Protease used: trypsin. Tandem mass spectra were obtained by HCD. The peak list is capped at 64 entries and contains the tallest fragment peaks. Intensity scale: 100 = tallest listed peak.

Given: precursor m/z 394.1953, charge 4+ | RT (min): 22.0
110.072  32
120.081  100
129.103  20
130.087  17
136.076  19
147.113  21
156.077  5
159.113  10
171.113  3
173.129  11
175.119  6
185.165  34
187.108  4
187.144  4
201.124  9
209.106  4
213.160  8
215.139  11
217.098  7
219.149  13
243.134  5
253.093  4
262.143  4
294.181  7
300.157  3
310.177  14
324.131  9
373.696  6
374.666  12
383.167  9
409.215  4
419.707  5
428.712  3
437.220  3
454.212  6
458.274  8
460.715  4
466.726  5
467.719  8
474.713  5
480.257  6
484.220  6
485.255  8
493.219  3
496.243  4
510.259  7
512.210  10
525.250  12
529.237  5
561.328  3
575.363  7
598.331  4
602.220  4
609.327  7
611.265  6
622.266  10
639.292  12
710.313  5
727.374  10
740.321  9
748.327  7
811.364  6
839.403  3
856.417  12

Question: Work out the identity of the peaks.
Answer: 147.11: y1 +K, 310.18: y2 +Y, 510.26: y4 +AE, 609.33: y5 +V, 373.70: y6^2+ +H, 409.22: y7^2+ +A, 466.73: y8^2+ +D, 529.24: b4, 129.10: y1-18, 130.09: y1-17, 383.17: b3-17, 512.21: b4-17, 740.32: b6-17, 811.36: b7-17, 474.71: b8-17^2+, 300.16: LDA internal, 324.13: DAH internal, 110.07: immonium H, 136.08: immonium Y

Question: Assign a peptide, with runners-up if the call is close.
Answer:
  QRDELDAHVAEYK (99%)

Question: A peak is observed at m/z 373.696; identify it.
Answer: The peak at m/z 373.696 belongs to y6^2+, i.e. the last 6 residues (HVAEYK), charge 2+.

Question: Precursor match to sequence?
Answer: That is an error of -0.7 ppm, since the calculated m/z is 394.1956.

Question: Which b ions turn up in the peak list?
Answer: b4.